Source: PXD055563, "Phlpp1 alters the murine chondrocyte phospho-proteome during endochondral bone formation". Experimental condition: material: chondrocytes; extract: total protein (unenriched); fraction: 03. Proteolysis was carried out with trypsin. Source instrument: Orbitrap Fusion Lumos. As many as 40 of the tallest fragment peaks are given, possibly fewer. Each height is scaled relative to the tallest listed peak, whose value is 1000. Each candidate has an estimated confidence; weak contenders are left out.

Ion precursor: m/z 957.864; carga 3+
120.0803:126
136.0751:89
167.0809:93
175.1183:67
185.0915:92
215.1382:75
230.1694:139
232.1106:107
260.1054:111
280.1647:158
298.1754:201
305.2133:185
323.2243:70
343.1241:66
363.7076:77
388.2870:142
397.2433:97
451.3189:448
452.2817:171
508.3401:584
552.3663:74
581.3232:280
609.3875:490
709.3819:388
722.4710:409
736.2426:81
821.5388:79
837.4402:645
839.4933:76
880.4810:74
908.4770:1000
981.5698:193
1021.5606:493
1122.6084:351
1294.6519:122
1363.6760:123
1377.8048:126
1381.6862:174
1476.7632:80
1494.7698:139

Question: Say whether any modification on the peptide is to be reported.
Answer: Yes, modified as follows: a TMTpro tag on the N-terminus, carbamidomethylation on C16 and a TMTpro tag on K21.

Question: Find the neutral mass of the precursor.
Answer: 2870.570 Da, found by subtracting 1.00728 from the m/z and multiplying the difference by 3.

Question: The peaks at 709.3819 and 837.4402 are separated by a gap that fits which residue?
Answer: The gap amounts to 128.0583; the matching residue is glutamine (Q) at residue mass 128.0586.

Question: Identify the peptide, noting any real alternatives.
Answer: [TMTpro]-FEQQALTGDSLPSLVC[Carbamidomethyl]VITGK[TMTpro], very strong, 99%

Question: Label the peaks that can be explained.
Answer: {"451.3189": "y1 +K[TMTpro]", "508.3401": "y2 +G", "609.3875": "y3 +T", "722.4710": "y4 +I", "821.5388": "y5 +V", "981.5698": "y6 +C[Carbamidomethyl]", "1377.8048": "y10", "452.2817": "b1 +[TMTpro]-F", "581.3232": "b2 +E", "709.3819": "b3 +Q", "837.4402": "b4 +Q", "908.4770": "b5 +A", "1021.5606": "b6 +L", "1122.6084": "b7 +T", "1294.6519": "b9 +GD", "1381.6862": "b10 +S", "1494.7698": "b11 +L", "1363.6760": "b10-H2O", "1476.7632": "b11-H2O", "880.4810": "a5", "167.0809": "int(PS-H2O)", "185.0915": "int(PS)", "215.1382": "int(LT)", "232.1106": "int(VC[Carbamidomethyl]-CO)", "260.1054": "int(VC[Carbamidomethyl])", "280.1647": "int(SLP-H2O)", "298.1754": "int(SLP)", "397.2433": "int(PSLV)", "120.0803": "immonium F", "305.2133": "whole tag"}

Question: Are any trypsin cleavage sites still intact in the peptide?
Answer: None were missed.

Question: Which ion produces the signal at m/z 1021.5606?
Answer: At m/z 1021.5606: b6, corresponding to the first 6 residues (FEQQAL), charge 1+.

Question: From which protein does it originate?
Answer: Chitobiosyldiphosphodolichol beta-mannosyltransferase (Alg1, Q921Q3), residues 302 to 322.

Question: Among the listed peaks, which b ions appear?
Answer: b1, b2, b3, b4, b5, b6, b7, b9, b10 and b11.